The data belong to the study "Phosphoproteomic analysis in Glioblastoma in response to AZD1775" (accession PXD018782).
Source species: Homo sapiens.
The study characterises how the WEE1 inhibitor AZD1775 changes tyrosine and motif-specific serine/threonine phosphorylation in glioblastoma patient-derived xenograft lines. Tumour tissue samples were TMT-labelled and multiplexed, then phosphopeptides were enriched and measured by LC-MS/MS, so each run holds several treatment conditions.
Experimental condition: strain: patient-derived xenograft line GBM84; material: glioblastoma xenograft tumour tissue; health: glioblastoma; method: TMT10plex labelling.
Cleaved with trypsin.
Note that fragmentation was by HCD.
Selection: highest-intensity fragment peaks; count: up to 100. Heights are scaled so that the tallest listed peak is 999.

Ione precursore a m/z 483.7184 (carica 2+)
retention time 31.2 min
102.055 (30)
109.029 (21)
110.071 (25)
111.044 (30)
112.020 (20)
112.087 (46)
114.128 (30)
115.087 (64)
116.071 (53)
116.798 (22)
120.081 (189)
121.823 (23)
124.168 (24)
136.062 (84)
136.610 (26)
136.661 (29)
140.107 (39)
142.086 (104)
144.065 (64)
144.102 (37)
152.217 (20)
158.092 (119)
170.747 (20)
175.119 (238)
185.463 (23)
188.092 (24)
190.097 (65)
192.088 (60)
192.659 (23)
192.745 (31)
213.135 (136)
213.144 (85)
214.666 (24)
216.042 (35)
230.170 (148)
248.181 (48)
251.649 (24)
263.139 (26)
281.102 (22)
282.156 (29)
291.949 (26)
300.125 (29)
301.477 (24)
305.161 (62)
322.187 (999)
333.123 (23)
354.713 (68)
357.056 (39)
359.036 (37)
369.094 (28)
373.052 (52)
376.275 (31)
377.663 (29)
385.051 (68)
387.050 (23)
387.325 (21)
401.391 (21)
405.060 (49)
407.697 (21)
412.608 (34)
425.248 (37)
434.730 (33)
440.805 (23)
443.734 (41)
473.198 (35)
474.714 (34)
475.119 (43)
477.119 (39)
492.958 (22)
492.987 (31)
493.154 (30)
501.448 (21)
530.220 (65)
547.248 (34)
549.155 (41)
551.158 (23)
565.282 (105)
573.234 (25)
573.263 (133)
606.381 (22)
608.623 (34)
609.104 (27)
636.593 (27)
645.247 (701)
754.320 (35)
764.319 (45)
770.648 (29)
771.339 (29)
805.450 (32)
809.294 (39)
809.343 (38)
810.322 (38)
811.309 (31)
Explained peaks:
175.119  y1 +R
322.187  y2 +F
645.247  b5
158.092  y1-17
305.161  y2-17
474.714  parent-18^2+
102.055  imm(E)
112.087  imm(R-17)
120.081  imm(F)
Hits:
1. (+42.01)-M(+15.99)TQEPFR (possible, 40%)
2. anything else (possible, 60%)
Neutral mass: 965.422 Da